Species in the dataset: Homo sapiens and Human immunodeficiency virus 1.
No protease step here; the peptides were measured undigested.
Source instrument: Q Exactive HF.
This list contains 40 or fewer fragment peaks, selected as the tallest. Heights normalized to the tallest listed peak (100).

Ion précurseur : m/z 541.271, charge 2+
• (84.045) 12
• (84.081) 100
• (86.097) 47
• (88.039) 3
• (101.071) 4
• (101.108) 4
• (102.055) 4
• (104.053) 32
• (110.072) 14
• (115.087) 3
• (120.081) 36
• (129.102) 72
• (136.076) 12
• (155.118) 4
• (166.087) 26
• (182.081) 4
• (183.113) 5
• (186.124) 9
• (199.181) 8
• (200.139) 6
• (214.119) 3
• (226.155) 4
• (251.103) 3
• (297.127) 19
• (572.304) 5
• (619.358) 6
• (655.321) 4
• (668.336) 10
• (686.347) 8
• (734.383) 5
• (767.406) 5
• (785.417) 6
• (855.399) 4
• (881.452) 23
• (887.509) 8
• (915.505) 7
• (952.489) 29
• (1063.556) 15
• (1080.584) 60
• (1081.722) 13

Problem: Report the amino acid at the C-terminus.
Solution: Phenylalanine (F)

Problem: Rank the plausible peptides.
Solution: NVKDQTVMF [0.99]

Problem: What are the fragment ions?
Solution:
ion	m/z
immonium Q-NH3	84.045
immonium K-NH3	84.081
immonium D	88.039
immonium Q	101.071
immonium K	101.108
immonium M	104.053
immonium F	120.081
y1	166.087
a2	186.124
b2	214.119
y2	297.127
b6-H2O	668.336
b6	686.347
b7-H2O	767.406
b7	785.417
Probably co-isolated: KAFDRPSLF/2 at m/z 540.80, with b2 200.139, y5 619.358, y6 734.383, y7 881.452, b8 915.505, y8 952.489